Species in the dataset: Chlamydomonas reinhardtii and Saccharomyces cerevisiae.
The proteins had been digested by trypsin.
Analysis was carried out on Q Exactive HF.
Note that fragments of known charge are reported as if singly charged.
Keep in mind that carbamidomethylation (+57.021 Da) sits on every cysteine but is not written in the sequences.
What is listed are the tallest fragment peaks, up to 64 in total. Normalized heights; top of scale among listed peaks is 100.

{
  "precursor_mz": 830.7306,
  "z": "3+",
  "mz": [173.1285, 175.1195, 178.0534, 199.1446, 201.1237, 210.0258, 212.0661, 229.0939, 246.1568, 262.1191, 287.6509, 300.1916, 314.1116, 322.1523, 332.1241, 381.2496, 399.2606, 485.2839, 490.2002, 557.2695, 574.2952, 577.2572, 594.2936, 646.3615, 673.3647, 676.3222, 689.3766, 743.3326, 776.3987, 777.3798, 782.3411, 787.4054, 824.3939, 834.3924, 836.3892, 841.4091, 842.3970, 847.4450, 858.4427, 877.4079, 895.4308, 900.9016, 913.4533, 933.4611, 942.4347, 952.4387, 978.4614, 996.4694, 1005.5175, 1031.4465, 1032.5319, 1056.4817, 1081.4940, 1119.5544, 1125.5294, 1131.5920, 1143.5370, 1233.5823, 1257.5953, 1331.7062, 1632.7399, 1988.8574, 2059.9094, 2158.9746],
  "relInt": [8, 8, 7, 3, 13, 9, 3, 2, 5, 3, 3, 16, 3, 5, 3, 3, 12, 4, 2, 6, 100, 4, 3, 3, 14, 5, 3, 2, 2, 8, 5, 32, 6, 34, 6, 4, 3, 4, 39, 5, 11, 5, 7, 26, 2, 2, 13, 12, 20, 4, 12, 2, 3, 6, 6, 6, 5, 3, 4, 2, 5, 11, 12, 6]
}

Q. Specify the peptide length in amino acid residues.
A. Residues: 23.

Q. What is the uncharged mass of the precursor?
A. With 1.00728 as the proton mass, (m/z − 1.00728) × 3 = 2489.170 Da.

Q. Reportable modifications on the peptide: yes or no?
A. No, there is none to report.

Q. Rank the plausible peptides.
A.
* ITGAHNETATFNNNFANVPSSQR, 0.99

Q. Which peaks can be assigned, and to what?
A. {"175.1195": "y1", "229.0939": "int. NN", "262.1191": "int. FN", "287.6509": "y5^2+", "557.2695": "y5-NH3", "574.2952": "y5", "594.2936": "b6", "673.3647": "y6", "743.3326": "b14^2+", "787.4054": "y7", "824.3939": "b8", "841.4091": "y8-NH3", "858.4427": "y8", "877.4079": "b9-H2O", "895.4308": "b9", "900.9016": "b17-NH3^2+", "978.4614": "b10-H2O", "996.4694": "b10", "1005.5175": "y9", "1119.5544": "y10", "1125.5294": "b11-H2O", "1143.5370": "b11", "1233.5823": "y11", "1257.5953": "b12", "1632.7399": "b15"}

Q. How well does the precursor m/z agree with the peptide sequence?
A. Computed m/z 830.7301, giving +0.6 ppm error.